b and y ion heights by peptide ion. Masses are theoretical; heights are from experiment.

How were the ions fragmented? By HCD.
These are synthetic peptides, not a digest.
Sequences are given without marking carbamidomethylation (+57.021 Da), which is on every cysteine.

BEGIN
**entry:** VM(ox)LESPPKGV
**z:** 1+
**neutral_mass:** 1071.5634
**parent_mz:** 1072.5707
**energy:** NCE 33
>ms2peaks
247.111,"7" <b2>
303.203,"2" <y3>
360.195,"4" <b3>
400.255,"11" <y4>
489.238,"1" <b4>
497.308,"100" <y5>
584.340,"19" <y6>
713.383,"2" <y7>
826.467,"4" <y8>
955.492,"2" <b9>
973.502,"2" <y9>
END

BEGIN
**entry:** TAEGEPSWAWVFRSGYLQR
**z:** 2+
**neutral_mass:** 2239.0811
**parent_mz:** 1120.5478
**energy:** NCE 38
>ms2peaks
173.092,"36" <b2>
175.119,"61" <y1>
302.135,"9" <b3>
303.178,"7" <y2>
359.156,"15" <b4>
416.262,"5" <y3>
488.199,"7" <b5>
563.312,"1" <y9^2>
579.325,"4" <y4>
636.346,"11" <y5>
656.352,"6" <y10^2>
672.284,"4" <b7>
691.870,"5" <y11^2>
723.378,"24" <y6>
784.910,"9" <y12^2>
858.363,"2" <b8>
876.952,"100" <y14^2>
941.473,"4" <y15^2>
969.984,"42" <y16^2>
1026.548,"4" <y8>
1034.505,"8" <y17^2>
1070.024,"2" <y18^2>
END

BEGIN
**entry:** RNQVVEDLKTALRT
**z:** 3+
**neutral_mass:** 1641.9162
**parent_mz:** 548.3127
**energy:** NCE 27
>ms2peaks
345.219,"25" <y6^2>
401.761,"100" <y7^2>
459.274,"12" <y8^2>
460.288,"25" <y4>
498.278,"12" <b4>
561.336,"88" <y5>
689.430,"12" <y6>
841.416,"62" <b7>
954.500,"25" <b8>
END

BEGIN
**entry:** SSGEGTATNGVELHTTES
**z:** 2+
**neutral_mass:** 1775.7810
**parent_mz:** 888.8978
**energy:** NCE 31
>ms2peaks
175.071,"13" <b2>
232.093,"13" <b3>
361.135,"21" <b4>
418.157,"12" <b5>
437.188,"10" <y4>
519.205,"13" <b6>
574.247,"100" <y5>
590.242,"17" <b7>
687.331,"48" <y6>
816.373,"63" <y7>
915.442,"21" <y8>
972.463,"59" <y9>
1086.506,"56" <y10>
1187.554,"75" <y11>
1258.591,"54" <y12>
1359.639,"25" <y13>
1416.660,"44" <y14>
END

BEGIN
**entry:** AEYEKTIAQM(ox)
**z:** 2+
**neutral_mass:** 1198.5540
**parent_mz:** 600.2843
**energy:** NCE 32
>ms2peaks
166.053,"100" <y1>
201.087,"63" <b2>
294.112,"23" <y2>
364.150,"13" <b3>
365.149,"23" <y3>
478.233,"5" <y4>
493.193,"12" <b4>
500.244,"3" <y8^2>
579.281,"5" <y5>
621.288,"7" <b5>
707.376,"31" <y6>
722.336,"19" <b6>
835.420,"13" <b7>
836.418,"22" <y7>
906.457,"12" <b8>
999.482,"33" <y8>
1034.515,"4" <b9>
END

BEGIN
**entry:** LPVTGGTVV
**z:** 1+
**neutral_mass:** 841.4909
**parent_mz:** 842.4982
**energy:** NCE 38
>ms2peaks
211.144,"100" <b2>
217.155,"10" <y2>
310.213,"26" <b3>
411.260,"24" <b4>
525.303,"7" <b6>
533.293,"3" <y6>
626.351,"5" <b7>
729.414,"4" <y8>
END

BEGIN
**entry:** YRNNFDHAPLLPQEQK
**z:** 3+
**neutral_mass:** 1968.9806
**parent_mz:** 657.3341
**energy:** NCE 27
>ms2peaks
147.113,"7" <y1>
275.171,"6" <y2>
404.214,"3" <y3>
405.680,"3" <b6^2>
474.210,"95" <b7^2>
476.777,"37" <y8^2>
509.728,"100" <b8^2>
512.295,"3" <y9^2>
548.258,"1" <b4>
558.255,"7" <b9^2>
580.825,"2" <y10^2>
614.797,"21" <b10^2>
629.325,"58" <y5>
671.339,"22" <b11^2>
695.326,"2" <b5>
742.409,"17" <y6>
783.894,"4" <b13^2>
810.353,"37" <b6>
848.416,"7" <b14^2>
855.493,"6" <y7>
912.445,"2" <b15^2>
947.412,"10" <b7>
952.546,"88" <y8>
1018.449,"26" <b8>
1023.583,"8" <y9>
1341.670,"4" <b11>
END

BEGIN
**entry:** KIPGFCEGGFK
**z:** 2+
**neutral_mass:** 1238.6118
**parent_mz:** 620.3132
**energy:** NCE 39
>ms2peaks
147.113,"26" <y1>
242.186,"16" <b2>
294.181,"13" <y2>
351.203,"13" <y3>
408.224,"55" <y4>
499.724,"35" <y9^2>
537.267,"29" <y5>
697.297,"45" <y6>
844.366,"29" <y7>
901.387,"100" <y8>
998.440,"100" <y9>
END

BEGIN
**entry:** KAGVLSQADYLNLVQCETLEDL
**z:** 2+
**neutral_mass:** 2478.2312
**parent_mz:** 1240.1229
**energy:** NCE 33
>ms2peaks
132.102,"29" <y1>
200.139,"27" <b2>
247.129,"35" <y2>
257.161,"9" <b3>
356.229,"45" <b4>
376.171,"28" <y3>
469.313,"78" <b5>
489.255,"13" <y4>
556.345,"29" <b6>
573.811,"16" <b11^2>
590.303,"14" <y5>
630.833,"71" <b12^2>
684.404,"46" <b7>
687.375,"100" <b13^2>
736.909,"13" <b14^2>
755.441,"55" <b8>
800.938,"8" <b15^2>
870.468,"86" <b9>
879.376,"9" <y7>
880.954,"16" <b16^2>
1007.435,"13" <y8>
1033.531,"66" <b10>
1106.503,"4" <y9>
1146.615,"83" <b11>
1260.658,"58" <b12>
1373.742,"50" <b13>
1472.811,"39" <b14>
END

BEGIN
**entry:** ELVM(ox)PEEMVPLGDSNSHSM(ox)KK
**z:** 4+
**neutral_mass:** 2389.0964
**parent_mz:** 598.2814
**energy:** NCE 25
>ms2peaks
147.113,"1" <y1>
243.134,"1" <b2>
439.547,"45" <y12^3>
472.570,"1" <y13^3>
489.238,"2" <b4>
525.238,"1" <y9^2>
553.748,"10" <y10^2>
610.290,"6" <y11^2>
634.629,"3" <y17^3>
646.334,"1" <y5>
658.817,"100" <y12^2>
683.641,"1" <y18^3>
708.351,"4" <y13^2>
773.871,"2" <y14^2>
838.393,"2" <y15^2>
844.376,"10" <b7>
975.416,"21" <b8>
1074.485,"5" <b9>
1106.490,"2" <y10>
END

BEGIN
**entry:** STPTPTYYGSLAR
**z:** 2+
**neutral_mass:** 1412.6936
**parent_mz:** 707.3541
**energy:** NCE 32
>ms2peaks
175.119,"4" <y1>
189.087,"8" <b2>
246.156,"1" <y2>
359.240,"1" <y3>
387.187,"2" <b4>
446.272,"3" <y4>
503.294,"19" <y5>
514.264,"73" <y9^2>
564.788,"9" <y10^2>
613.314,"6" <y11^2>
666.357,"27" <y6>
829.420,"26" <y7>
930.468,"18" <y8>
1027.521,"100" <y9>
1128.568,"10" <y10>
1225.621,"19" <y11>
END

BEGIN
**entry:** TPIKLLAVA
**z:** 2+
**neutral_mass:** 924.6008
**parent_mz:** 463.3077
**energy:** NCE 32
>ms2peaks
189.123,"26" <y2>
199.108,"11" <b2>
260.160,"1" <y3>
312.192,"6" <b3>
333.731,"2" <b6^2>
369.250,"10" <b7^2>
412.784,"11" <y8^2>
418.784,"2" <b8^2>
440.287,"6" <b4>
553.371,"12" <b5>
614.424,"6" <y6>
666.455,"14" <b6>
727.508,"5" <y7>
737.492,"100" <b7>
824.560,"2" <y8>
836.560,"9" <b8>
END